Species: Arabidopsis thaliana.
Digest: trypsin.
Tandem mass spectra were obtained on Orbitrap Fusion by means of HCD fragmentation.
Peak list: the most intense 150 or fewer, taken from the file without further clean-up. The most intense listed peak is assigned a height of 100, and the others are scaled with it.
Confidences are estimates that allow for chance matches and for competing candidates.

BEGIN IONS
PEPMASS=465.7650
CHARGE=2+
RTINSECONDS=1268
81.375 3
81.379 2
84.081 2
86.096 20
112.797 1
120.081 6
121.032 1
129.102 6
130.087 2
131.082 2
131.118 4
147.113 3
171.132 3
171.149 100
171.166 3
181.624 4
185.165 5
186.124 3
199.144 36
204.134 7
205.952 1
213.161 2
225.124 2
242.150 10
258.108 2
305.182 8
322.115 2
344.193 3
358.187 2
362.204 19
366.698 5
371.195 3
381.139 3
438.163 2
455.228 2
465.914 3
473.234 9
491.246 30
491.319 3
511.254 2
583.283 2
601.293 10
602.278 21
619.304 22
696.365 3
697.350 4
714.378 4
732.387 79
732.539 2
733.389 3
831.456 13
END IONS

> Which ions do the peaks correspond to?
171.149 a2
732.387 y7
199.144 b2
491.246 y5
619.304 y6
602.278 y6-NH3
86.096 immonium L/I
362.204 y4
831.456 y8
242.150 int. LQ
601.293 y6-H2O
473.234 y5-H2O
305.182 y3
204.134 y2
129.102 y1-H2O
185.165 int. VL-CO
366.698 y7(2+)
714.378 y7-H2O
733.389 y7 isotope
147.113 y1
344.193 y4-H2O
371.195 int. LQE
186.124 y2-H2O
358.187 y7-NH3(2+)
213.161 int. VL
258.108 int. QE
130.087 y1-NH3
84.081 immonium K-NH3

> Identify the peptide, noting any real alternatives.
VVLQEGTGK (0.99)

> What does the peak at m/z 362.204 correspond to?
Peak at m/z 362.204, assigned y4: the last 4 residues (GTGK), charge 1+.